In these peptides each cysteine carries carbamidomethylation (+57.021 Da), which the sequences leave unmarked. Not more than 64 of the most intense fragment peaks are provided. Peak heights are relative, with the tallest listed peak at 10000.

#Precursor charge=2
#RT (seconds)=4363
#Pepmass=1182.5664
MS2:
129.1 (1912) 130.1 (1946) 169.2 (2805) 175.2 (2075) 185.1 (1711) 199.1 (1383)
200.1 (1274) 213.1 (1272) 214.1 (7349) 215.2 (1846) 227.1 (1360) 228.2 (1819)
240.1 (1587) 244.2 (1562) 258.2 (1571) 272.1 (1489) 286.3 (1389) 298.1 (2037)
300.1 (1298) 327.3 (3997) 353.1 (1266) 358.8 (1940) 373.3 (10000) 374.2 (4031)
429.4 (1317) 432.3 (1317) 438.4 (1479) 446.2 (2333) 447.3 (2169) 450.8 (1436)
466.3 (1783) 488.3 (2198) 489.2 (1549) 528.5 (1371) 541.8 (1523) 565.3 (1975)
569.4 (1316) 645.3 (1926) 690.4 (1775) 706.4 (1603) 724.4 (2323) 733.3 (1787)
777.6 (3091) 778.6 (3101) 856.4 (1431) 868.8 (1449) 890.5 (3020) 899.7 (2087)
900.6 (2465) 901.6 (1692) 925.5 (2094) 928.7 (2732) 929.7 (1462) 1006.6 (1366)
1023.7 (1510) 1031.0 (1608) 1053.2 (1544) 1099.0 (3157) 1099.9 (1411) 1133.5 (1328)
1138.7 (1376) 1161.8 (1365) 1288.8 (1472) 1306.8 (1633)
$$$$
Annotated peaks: 373.3 [y3], 214.1 [b2], 327.3 [b3], 724.4 [y6], 488.3 [y4], 129.1 [y1-H2O], 706.4 [y6-H2O], 258.2 [y2-H2O], 1023.7 [y8], 1288.8 [y10]
ID: VNLFADATEDHQWIHVDPEK - 0.90
Protein match: MaoC-like dehydratase (MSMEI_2149, I7G7I0); Measured neutral mass: 2363.118 Da; Order not fixed by the main ion series: V1-N2, F4-D10, H11-Q12, W13-I14, H15-V16, P18-K20

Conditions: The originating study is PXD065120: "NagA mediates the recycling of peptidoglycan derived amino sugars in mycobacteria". The sample is from Mycolicibacterium smegmatis. Experimental condition: material: whole cells; medium: Middlebrook 7H9; time: mid-exponential phase (OD600 0.8); genotype: wild type. Protease used: trypsin. Data acquired on Orbitrap Fusion. The fragment scans are low resolution (about ±0.5 m/z).